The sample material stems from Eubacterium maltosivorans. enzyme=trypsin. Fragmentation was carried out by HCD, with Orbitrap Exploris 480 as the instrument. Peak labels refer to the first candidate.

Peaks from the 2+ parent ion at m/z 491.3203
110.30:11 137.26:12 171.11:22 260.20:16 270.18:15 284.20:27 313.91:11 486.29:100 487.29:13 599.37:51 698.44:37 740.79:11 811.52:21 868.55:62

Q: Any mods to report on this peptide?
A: No, there is none to report.

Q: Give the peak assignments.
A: y2 +LK = 260.20, y4 +PE = 486.29, y5 +I = 599.37, y6 +V = 698.44, y7 +L = 811.52, y8 +G = 868.55, b2 +IG = 171.11, b3 +L = 284.20, int GLV = 270.18

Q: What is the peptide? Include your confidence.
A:
- IGLVIPELK (confidence 0.99)

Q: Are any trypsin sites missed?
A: None present.

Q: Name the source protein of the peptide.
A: Glyceraldehyde-3-phosphate dehydrogenase (gap, A0A4P9CD46), residues 219 to 227.